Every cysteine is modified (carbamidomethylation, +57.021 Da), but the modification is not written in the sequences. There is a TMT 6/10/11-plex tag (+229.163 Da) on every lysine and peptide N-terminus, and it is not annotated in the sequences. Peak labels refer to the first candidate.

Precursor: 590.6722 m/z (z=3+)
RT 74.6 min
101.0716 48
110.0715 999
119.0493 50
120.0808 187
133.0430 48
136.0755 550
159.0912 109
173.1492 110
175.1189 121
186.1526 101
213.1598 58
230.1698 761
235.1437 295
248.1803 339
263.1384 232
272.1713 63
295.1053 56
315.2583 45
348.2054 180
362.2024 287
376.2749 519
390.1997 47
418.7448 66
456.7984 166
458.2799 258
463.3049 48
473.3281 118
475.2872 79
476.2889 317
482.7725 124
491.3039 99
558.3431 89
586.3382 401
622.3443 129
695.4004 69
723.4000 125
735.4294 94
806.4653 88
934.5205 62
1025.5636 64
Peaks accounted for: y_1 = 376.27 | y_2 = 491.30 | y_3 = 622.34 | y_4 = 735.43 | y_5 = 806.47 | y_6 = 934.52 | b_2 = 458.28 | b_3 = 586.34 | b_4 = 723.40 | b_4(2+) = 362.20 | b_5(2+) = 418.74 | b_6(2+) = 482.77 | a_1 = 315.26 | a_3 = 558.34 | a_4 = 695.40 | imm. Q = 101.07 | imm. H = 110.07 | cleaved tag = 230.17
Hits: {"IDQHIQALMDK": 0.99}
Mods: only the fixed ones | Monoisotopic mass: 1768.9911 Da | Precursor mass error: +2.1 ppm | Intensity explained: 56% | Bond coverage: 9 of 10 | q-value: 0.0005 | Source protein: Apolipoprotein B (APOB, E1BNR0) | Position in protein: 2341-2351 | Organism: Bos taurus | Neutral mass: 1768.995 Da

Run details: Taxonomy: Bos taurus. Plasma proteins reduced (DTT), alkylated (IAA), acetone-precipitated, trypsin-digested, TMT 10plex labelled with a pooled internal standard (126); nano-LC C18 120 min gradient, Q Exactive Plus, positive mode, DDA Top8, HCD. Conditions of this sample: strain: Holstein; material: blood plasma. Digestion of the proteins employed trypsin. The instrument used was Q Exactive Plus.